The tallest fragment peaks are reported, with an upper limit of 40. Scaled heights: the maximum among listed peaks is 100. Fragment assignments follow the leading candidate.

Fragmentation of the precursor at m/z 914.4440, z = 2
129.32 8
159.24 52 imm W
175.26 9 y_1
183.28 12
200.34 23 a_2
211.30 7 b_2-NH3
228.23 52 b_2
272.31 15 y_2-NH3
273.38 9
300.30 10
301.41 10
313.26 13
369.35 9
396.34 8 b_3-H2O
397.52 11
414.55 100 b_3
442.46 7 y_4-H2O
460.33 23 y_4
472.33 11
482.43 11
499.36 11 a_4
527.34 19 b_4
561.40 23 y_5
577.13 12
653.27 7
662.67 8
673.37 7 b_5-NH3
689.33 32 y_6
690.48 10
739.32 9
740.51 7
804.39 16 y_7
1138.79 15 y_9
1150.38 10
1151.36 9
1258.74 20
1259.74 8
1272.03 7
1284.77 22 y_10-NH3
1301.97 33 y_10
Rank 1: LNWIYYK(carb)DQTGNNR (prob. 0.90)
Chemical formula: C81H118N24O25 | Theoretical neutral mass: 1826.8700 Da | Mass error: +1.9 ppm | Bonds covered: 9 of 13 | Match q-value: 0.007 | Precursor neutral mass: 1826.873 Da

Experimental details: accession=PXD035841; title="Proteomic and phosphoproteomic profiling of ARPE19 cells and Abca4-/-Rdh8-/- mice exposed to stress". Organisms in this study: Homo sapiens and Mus musculus. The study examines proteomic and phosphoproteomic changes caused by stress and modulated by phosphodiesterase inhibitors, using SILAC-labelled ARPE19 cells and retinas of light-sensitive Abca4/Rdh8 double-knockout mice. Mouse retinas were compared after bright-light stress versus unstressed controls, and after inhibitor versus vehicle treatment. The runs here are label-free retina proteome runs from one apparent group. Recorded for this sample: genotype: Abca4-/-Rdh8-/- double knockout; material: retina. Digestion was done with trypsin. The peptide ions were fragmented by HCD; the mass spectrometer was Orbitrap Fusion Lumos. The fragment scans are low resolution (about ±0.5 m/z).